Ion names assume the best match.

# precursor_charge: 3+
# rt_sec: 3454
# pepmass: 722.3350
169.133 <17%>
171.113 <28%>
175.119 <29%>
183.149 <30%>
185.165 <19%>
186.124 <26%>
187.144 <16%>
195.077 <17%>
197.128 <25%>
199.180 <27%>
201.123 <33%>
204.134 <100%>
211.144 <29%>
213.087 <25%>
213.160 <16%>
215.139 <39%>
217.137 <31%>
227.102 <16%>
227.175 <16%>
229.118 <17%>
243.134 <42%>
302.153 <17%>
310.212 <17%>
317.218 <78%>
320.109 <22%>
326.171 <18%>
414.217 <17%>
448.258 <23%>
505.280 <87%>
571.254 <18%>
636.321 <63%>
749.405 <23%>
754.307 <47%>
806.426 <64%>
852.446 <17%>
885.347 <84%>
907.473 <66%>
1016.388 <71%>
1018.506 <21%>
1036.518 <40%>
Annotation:
204.134 y2 +GK
317.218 y3 +I
448.258 y4 +M
505.280 y5 +G
636.321 y6 +M
749.405 y7 +L
806.426 y8 +G
907.473 y9 +T
1036.518 y10 +E
754.307 b6
885.347 b7 +M
1016.388 b8 +M
186.124 y2-18
1018.506 y10-18
171.113 int. GL
215.139 int. LE-28
243.134 int. LE
302.153 int. GLM
320.109 int. MGM
Plausible peptides:
* M(ox)DKFTDMMLETGLMGMIGK, probability 0.98
Modified residues: oxidation on M1 | Chemical formula: C91H153N21O29S5 | Theoretical neutral mass: 2163.9747 Da | Mass error: +3.9 ppm | Bond coverage: 12 of 18 | Source protein: Fumarate hydratase class I (VSAL_I1347, B6EKE8) | Location: 410-428 | Species: Aliivibrio salmonicida | Observed mass: 2163.983 Da

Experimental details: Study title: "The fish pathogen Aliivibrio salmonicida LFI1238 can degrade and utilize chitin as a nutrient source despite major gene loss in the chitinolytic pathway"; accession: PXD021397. Source organism: Aliivibrio salmonicida LFI1238. Proteins were proteolysed with trypsin. Tandem mass spectra were obtained on Q Exactive by means of HCD fragmentation.